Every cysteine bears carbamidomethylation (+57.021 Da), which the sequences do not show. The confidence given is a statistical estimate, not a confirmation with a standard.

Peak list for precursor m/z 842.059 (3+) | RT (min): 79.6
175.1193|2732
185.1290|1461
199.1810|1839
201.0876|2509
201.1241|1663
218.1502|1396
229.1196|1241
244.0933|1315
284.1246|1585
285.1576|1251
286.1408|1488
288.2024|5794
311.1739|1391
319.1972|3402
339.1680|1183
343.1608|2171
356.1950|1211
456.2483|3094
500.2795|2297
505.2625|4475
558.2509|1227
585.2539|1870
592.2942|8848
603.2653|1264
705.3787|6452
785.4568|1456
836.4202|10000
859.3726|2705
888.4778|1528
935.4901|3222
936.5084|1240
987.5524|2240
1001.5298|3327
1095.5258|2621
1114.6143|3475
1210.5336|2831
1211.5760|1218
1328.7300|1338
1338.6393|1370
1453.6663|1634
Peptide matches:
#1 AETSDVANAVLDGADCVMLSGETAK	99%
Mods: only the fixed ones
Monoisotopic mass: 2523.1469 Da
Share of listed intensity explained: 59%
Bond coverage: 12 of 24
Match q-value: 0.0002
Precursor neutral mass: 2523.155 Da
Stretches of unproven order: A1-E2, T3-V6, A7-A9, V10-A14, G21-E22, A24-K25
Assignments: 218.1502 [y2] | 319.1972 [y3] | 505.2625 [y5] | 592.2942 [y6] | 705.3787 [y7] | 836.4202 [y8] | 935.4901 [y9] | 1095.5258 [y10] | 1210.5336 [y11] | 201.0876 [b2] | 603.2653 [b6] | 859.3726 [b9] | 201.1241 [y2-NH3] | 284.1246 [b3-H2O] | 585.2539 [b6-H2O] | 229.1196 [int. LD] | 244.0933 [int. DGA] | 285.1576 [int. VAN] | 286.1408 [int. DVA] | 356.1950 [int. VANA]

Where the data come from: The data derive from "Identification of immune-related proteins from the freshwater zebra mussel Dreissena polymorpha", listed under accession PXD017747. Species sampled: Dreissena polymorpha. The peptides result from digestion with trypsin. MS used: Q Exactive HF.